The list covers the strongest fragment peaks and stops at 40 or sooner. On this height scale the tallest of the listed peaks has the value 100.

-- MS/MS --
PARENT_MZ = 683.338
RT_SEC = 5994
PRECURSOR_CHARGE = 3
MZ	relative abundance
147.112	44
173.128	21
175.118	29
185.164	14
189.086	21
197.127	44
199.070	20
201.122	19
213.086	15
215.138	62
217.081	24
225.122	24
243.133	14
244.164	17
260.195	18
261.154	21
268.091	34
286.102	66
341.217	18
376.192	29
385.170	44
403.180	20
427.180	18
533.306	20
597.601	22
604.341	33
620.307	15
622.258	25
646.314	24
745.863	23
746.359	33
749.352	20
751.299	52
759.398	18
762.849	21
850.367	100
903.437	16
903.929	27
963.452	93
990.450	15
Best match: ELDSLMEIKDDLDRNNK
Certainty: highly likely, 90%
PTMs: none
Molecular formula: C84H142N24O33S
Calculated mass: 2046.9892 Da
Share of listed intensity explained: 21%
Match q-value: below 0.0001
Protein match: Myosin-9 (MYH9, A0A671YF00)
Peak annotations: y(1) = 147.11, y(2) = 261.15, y(12) 2+ = 745.86, y(15) 2+ = 903.44, b(2) = 243.13, b(2)-H2O = 225.12, b(4)-H2O = 427.18, a(2) = 215.14, y(12) 2+ M+1 = 746.36

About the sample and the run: Taxonomy: Sparus aurata. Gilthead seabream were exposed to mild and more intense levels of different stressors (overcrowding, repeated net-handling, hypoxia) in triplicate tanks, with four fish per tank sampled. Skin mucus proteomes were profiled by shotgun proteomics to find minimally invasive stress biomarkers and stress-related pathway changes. Sample conditions: material: skin mucus; treatment: hypoxia. The proteins underwent trypsin digestion. Instrument used: Q Exactive.